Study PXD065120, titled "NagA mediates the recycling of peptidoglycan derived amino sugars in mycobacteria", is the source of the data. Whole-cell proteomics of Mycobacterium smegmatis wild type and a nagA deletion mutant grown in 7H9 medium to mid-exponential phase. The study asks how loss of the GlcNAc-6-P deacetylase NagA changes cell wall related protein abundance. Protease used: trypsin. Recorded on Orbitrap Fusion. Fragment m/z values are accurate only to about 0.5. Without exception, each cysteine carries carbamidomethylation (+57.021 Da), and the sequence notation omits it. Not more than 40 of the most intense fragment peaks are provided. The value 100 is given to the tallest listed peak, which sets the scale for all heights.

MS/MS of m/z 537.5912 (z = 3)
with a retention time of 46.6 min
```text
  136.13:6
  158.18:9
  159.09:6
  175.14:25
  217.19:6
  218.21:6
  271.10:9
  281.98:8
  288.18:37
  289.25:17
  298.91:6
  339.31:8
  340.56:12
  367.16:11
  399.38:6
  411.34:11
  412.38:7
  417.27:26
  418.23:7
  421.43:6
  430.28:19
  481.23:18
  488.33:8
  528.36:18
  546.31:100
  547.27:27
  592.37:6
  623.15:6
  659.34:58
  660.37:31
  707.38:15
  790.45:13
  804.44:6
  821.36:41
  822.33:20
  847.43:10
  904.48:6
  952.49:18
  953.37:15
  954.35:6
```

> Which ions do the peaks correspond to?
  175.14 y1 +R
  288.18 y2 +L
  417.27 y3 +E
  546.31 y4 +E
  659.34 y5 +I
  790.45 y6 +M
  904.48 y7 +N
  623.15 y11^2+
  367.16 b4
  481.23 b6 +GG
  707.38 b8 +PE
  821.36 b9 +N
  411.34 b9^2+
  952.49 b10 +M
  158.18 y1-NH3
  271.10 y2-NH3
  399.38 y3-H2O
  528.36 y4-H2O
  804.44 b9-NH3
  418.23 y3 iso1
  547.27 y4 iso1
  660.37 y5 iso1
  822.33 b9 iso1

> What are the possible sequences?
ASAHGGPENMIEELR - secure